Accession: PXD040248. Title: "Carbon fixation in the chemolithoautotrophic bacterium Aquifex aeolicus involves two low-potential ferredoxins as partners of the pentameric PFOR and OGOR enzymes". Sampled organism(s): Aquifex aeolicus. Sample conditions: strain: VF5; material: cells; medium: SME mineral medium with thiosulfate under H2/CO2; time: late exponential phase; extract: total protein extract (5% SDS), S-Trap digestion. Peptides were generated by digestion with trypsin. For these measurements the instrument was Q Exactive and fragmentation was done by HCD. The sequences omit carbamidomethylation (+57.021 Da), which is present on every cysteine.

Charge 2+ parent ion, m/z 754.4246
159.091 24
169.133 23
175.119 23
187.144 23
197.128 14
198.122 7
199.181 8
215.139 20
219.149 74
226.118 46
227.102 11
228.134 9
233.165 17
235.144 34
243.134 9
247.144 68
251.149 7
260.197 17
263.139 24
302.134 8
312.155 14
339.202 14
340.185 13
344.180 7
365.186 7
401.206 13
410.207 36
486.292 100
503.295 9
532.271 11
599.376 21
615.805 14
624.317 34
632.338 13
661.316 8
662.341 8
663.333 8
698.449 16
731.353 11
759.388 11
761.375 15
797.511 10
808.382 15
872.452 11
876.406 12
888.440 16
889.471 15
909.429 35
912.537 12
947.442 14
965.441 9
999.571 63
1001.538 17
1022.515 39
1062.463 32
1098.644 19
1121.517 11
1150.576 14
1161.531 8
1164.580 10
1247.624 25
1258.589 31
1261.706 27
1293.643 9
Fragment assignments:
a2: 219.149
b2: 247.144
y2: 260.197
internal VSD: 302.134
internal LPE: 340.185
internal VSDV: 401.206
b3: 410.207
y4: 486.292
y5: 599.376
y6: 698.449
y7: 797.511
y8: 912.537
y9: 999.571
y10: 1098.644
y11: 1261.706
Peptide matches: {"FVYVSDVVLPEIK": "99%"}
Calculated mass: 1506.8334 Da; Measured neutral mass: 1506.835 Da